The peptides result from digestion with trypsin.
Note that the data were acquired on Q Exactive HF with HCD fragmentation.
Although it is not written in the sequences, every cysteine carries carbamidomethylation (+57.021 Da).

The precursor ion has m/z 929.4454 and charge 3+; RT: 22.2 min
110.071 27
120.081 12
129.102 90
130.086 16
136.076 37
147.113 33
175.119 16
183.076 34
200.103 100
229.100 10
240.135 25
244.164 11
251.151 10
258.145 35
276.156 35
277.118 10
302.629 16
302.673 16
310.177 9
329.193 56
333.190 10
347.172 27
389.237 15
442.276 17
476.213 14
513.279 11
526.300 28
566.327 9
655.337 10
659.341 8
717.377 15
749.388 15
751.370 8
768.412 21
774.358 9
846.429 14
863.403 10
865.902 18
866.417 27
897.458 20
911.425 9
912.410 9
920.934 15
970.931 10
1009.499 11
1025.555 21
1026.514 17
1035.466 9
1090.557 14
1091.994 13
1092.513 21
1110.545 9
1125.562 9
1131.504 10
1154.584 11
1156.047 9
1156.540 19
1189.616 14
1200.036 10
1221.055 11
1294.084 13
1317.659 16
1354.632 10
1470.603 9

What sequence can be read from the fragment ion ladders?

The precursor appears at m/z 929.4454 with charge 3+; its neutral mass is 2785.314 Da.

The y-ion series, read from the C-terminus, with a start of 19.018 (water plus a proton):
y1 147.113: +128.095 = K
y2 276.156: +129.043 = E
y3 389.237: +113.081 = L/I
y4 526.300: +137.063 = H
y5 655.337: +129.037 = E
y6 768.412: +113.075 = L/I
y7 897.458: +129.046 = E
y8 1025.555: +128.097 = K
y9 1154.584: +129.029 = E
y10 1317.659: +163.075 = Y
End of the y ladder to MH+: 1468.66 = an unread stretch

We read the b series from the N-terminus, starting from a proton (1.007):
b2 200.103: +199.096 = maybe A + Q; order not shown
b3 347.172: +147.069 = F
b4 476.213: +129.041 = E
b6 717.377: +241.164 = maybe K + L/I; order not shown
b7 846.429: +129.052 = E
b8 1009.499: +163.070 = Y
b9 1110.545: +101.046 = T
b11 1354.632: +244.087 = maybe D + E, or M(+15.99) + P; order not shown

Given the precursor mass, the b ion at 1354.632 and the y ion at 1317.659 break bonds that are 115.04 apart: D

Result: {199.096}FE{241.164}EYT{244.087}DYEKELEHLEK, incomplete where a mass is shown. L stands for leucine or isoleucine, which have the same mass.

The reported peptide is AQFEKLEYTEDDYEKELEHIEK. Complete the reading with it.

199.096 Da is AQ, whose residues add up to 199.096.
241.164 Da is KL, whose residues add up to 241.179.
244.087 Da is ED, whose residues add up to 244.070.
Total: 2785.297 Da calculated, 2785.314 Da from the precursor.

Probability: 0.99
Peak assignments:
- 110.071: imm(H)
- 120.081: imm(F)
- 129.102: y1-H2O
- 130.086: y1-NH3
- 136.076: imm(Y)
- 147.113: y1
- 183.076: b2-NH3
- 200.103: b2
- 251.151: internal HI
- 258.145: y2-H2O
- 276.156: y2
- 277.118: internal FE
- 347.172: b3
- 389.237: y3
- 476.213: b4
- 513.279: y8 2+
- 526.300: y4
- 655.337: y5
- 659.341: y10 2+
- 717.377: b6
- 768.412: y6
- 774.358: y12 2+
- 846.429: b7
- 897.458: y7
- 970.931: y15 2+
- 1009.499: b8
- 1025.555: y8
- 1035.466: y16 2+
- 1091.994: y17 2+
- 1092.513: b9-H2O
- 1110.545: b9
- 1154.584: y9
- 1156.047: y18 2+
- 1156.540: y18 2+ iso1
- 1294.084: y20 2+
- 1317.659: y10
- 1354.632: b11